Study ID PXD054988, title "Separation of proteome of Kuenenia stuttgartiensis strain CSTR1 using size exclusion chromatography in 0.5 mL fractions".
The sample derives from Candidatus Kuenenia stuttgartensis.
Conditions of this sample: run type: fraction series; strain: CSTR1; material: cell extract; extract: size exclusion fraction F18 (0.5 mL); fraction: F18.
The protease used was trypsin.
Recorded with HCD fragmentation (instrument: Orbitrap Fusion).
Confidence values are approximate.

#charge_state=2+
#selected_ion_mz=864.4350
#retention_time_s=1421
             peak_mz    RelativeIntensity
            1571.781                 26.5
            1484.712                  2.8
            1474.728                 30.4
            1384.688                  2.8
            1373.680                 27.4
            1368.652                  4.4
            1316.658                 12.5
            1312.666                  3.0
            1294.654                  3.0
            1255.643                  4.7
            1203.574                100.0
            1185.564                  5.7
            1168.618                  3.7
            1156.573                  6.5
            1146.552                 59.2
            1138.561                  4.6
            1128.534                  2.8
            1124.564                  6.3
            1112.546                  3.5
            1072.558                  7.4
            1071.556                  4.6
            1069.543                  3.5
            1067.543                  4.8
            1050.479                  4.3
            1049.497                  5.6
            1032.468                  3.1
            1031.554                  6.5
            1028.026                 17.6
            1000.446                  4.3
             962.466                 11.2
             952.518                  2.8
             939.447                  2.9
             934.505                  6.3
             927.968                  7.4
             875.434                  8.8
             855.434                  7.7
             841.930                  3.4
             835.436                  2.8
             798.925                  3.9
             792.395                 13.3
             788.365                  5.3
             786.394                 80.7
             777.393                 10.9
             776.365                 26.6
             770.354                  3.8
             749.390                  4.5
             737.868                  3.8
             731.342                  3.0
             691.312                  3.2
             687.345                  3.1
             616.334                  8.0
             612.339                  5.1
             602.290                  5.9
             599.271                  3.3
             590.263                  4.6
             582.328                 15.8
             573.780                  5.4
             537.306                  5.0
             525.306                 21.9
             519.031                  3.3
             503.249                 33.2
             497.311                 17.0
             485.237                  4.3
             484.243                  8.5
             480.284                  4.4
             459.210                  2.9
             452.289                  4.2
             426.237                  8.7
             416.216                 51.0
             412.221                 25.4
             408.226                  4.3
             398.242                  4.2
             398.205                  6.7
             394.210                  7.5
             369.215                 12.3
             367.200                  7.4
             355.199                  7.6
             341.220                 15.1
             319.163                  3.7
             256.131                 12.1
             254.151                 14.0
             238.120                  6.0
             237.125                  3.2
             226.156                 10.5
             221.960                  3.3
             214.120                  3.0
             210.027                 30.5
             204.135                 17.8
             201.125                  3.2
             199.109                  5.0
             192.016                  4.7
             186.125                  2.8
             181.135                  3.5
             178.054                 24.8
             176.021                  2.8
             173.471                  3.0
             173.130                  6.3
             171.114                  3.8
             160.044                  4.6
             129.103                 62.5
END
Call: [Carbamidomethyl]-VPTGLGPSSVC[Carbamidomethyl]LSPDGK
Chance of being right: 0.60
Labelled peaks: 129.103 = a1 | 171.114 = internal GL | 173.130 = internal LS-28 | 186.125 = y2-18 | 199.109 = internal PT | 201.125 = internal LS | 204.135 = y2 | 226.156 = a2 | 238.120 = internal PTG-18 | 254.151 = b2 | 256.131 = internal PTG | 319.163 = y3 | 355.199 = b3 | 369.215 = internal PTGL | 394.210 = b4-18 | 398.205 = y4-18 | 412.221 = b4 | 416.216 = y4 | 426.237 = internal PTGLG | 485.237 = y5-18 | 497.311 = a5 | 503.249 = y5 | 525.306 = b5 | 573.780 = y11(2+) | 582.328 = b6 | 602.290 = y12(2+) | 616.334 = y6 | 687.345 = y14(2+) | 737.868 = y15(2+) | 776.365 = y7 | 777.393 = y16-18(2+) | 786.394 = y16(2+) | 835.436 = b9-18 | 855.434 = prec-18(2+) | 875.434 = y8 | 934.505 = b10-18 | 952.518 = b10 | 962.466 = y9 | 1032.468 = y10-17 | 1049.497 = y10 | 1112.546 = b11 | 1128.534 = y11-18 | 1146.552 = y11 | 1185.564 = y12-18 | 1203.574 = y12 | 1294.654 = b13-18 | 1312.666 = b13 | 1316.658 = y13 | 1373.680 = y14 | 1474.728 = y15 | 1571.781 = y16